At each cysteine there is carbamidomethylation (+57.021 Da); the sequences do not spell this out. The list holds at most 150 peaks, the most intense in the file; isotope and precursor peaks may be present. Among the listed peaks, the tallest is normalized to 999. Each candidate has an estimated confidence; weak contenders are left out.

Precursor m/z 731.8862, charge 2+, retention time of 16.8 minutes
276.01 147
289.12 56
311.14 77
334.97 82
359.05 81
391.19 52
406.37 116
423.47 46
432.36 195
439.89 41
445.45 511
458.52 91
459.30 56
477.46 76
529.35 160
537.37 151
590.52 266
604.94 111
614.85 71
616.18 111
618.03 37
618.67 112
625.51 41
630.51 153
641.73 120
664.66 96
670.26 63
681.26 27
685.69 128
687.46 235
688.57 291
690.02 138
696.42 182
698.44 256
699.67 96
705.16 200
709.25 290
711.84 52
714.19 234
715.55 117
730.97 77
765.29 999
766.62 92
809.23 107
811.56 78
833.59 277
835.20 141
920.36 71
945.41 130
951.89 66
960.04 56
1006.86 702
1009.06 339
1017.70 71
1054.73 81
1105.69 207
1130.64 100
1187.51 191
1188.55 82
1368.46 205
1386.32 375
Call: SGVNVQIFNLDTR
Confidence: 0.99
Other possibilities: -
Modified residues: none
Calculated mass: 1461.7576 Da
Error: +0.2 ppm
Intensity explained: 31%
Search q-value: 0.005
From protein: Clathrin heavy chain linker core motif domain-containing protein (PTTT1_LOCUS16091, A0A8J9S407)
Protein positions: 67-79
Taxon: Phaeodactylum tricornutum
Observed mass: 1461.758 Da
What each peak is:
- 276.01: y2
- 391.19: y3
- 439.89: y7 2+
- 670.26: a7
- 681.26: b7-NH3
- 688.57: y12 2+
- 698.44: b7
- 765.29: y6
- 1006.86: y8
- 1105.69: y9
- 1187.51: b11
- 1188.55: b11 isotope

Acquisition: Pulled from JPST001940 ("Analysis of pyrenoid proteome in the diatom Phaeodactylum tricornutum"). Material from Phaeodactylum tricornutum was analysed. In vivo crosslinking with photoreactive amino acids, enrichment of Rubisco (RbcL)-containing fractions, LC-MS/MS on an LTQ Orbitrap. The digest was prepared with trypsin. Acquisition instrument: LTQ Orbitrap. Fragment m/z values are accurate only to about 0.5.